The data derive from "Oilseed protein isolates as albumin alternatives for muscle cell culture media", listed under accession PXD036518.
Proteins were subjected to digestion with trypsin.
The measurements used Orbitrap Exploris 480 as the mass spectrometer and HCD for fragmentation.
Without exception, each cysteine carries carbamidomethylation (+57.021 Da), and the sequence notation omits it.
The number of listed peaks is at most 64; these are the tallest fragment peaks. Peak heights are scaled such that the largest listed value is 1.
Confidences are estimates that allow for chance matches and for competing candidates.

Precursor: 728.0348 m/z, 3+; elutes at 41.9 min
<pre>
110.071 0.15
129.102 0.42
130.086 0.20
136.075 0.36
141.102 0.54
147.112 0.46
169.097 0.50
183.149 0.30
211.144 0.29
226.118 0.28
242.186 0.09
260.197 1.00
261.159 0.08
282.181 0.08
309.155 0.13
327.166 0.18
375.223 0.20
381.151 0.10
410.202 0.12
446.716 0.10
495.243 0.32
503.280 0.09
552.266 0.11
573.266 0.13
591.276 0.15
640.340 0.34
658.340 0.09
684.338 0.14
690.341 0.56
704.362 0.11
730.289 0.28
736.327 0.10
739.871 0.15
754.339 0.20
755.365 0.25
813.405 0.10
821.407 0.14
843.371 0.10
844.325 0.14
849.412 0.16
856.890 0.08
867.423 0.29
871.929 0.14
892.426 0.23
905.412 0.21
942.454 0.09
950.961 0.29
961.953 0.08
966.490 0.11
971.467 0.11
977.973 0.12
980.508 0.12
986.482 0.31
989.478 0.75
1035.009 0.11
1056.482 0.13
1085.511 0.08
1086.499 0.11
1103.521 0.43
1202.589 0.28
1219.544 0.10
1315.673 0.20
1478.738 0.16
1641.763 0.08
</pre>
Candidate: IPAGTTYYLVNPHDHQN(deam)LK
Posterior probability: 99%
PTMs: deamidation on N17 | Theoretical neutral mass: 2181.0855 Da | Bond coverage: 17 of 18 | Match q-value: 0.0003 | Measured neutral mass: 2181.083 Da
Explained peaks:
| m/z | ion |
|---|---|
| 110.071 | imm(H) |
| 129.102 | y1-H2O |
| 130.086 | y1-NH3 |
| 136.075 | imm(Y) |
| 141.102 | int PA-CO |
| 147.112 | y1 |
| 169.097 | int PA |
| 183.149 | a2 |
| 211.144 | b2 |
| 226.118 | int PAG |
| 242.186 | y2-H2O |
| 260.197 | y2 |
| 282.181 | b3 |
| 327.166 | int PAGT |
| 375.223 | y3 |
| 381.151 | int DHQ |
| 446.716 | y7^2 |
| 495.243 | y8^2 |
| 503.280 | y4 |
| 552.266 | y9^2 |
| 591.276 | int PAGTTY |
| 640.340 | y5 |
| 658.340 | y11^2 |
| 690.341 | y18^3 |
| 704.362 | b7 |
| 730.289 | int PHDHQN(deam) |
| 739.871 | y12^2 |
| 755.365 | y6 |
| 821.407 | y13^2 |
| 849.412 | b8-H2O |
| 867.423 | b8 |
| 871.929 | y14^2 |
| 892.426 | y7 |
| 942.454 | y16-NH3^2 |
| 950.961 | y16^2 |
| 961.953 | b17^2 |
| 971.467 | y8-H2O |
| 977.973 | y17-NH3^2 |
| 980.508 | b9 |
| 986.482 | y17^2 |
| 989.478 | y8 |
| 1035.009 | y18^2 |
| 1085.511 | y9-H2O |
| 1086.499 | y9-NH3 |
| 1103.521 | y9 |
| 1202.589 | y10 |
| 1315.673 | y11 |
| 1478.738 | y12 |